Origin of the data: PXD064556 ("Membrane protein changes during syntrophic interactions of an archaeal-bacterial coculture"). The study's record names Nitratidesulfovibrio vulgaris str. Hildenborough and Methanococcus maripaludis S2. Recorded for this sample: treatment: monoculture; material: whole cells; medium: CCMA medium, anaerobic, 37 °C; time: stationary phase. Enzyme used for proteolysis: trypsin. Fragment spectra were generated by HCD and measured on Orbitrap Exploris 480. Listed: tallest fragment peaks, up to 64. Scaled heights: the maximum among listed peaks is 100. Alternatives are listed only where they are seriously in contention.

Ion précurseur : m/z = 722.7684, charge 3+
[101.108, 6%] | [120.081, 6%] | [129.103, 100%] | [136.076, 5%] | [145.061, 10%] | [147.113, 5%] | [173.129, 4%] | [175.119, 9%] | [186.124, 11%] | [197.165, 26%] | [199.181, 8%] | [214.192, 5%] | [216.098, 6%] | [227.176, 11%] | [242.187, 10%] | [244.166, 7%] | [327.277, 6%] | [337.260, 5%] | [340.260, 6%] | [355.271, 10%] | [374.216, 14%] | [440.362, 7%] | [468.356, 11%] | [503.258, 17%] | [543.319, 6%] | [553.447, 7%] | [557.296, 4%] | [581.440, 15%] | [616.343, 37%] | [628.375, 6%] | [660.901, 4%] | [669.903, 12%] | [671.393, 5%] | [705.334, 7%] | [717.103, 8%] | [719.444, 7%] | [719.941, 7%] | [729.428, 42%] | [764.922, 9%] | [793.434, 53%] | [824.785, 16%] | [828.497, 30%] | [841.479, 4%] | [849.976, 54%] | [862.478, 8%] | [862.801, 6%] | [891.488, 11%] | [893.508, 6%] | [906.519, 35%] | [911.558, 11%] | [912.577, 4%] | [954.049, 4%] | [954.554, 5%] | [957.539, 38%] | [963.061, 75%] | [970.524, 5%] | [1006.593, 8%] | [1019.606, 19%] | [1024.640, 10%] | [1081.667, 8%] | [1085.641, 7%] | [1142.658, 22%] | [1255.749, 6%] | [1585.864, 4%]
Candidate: KILLLGSGELGKEVIIEAQR
Confidence in the match: 0.50
Not ruled out: KILLLGSGEIGKEVIIEAQR (0.50)
I/L variants: identical fragment masses.
Annotation, taking the likeliest candidate: 101.108 = a1, 145.061 = int(GS), 175.119 = y1, 186.124 = int(GK), 199.181 = int(IL-CO), 214.192 = a2, 227.176 = int(IL), 242.187 = b2, 327.277 = a3, 337.260 = b3-H2O, 340.260 = int(ILL), 355.271 = b3, 374.216 = y3, 440.362 = a4, 468.356 = b4, 503.258 = y4, 543.319 = y9++, 553.447 = a5, 581.440 = b5, 616.343 = y5, 628.375 = y11++, 660.901 = b13-H2O++, 669.903 = b13++, 719.444 = b14++, 719.941 = b14++ iso1, 729.428 = y6, 764.922 = y14++, 793.434 = y15++, 828.497 = y7, 849.976 = y16++, 906.519 = y17++, 911.558 = b9, 954.049 = y18-H2O++, 954.554 = y18-NH3++, 957.539 = y8, 963.061 = y18++, 1019.606 = y19++, 1024.640 = b10, 1081.667 = b11, 1085.641 = y9, 1142.658 = y10, 1255.749 = y11, 1585.864 = y15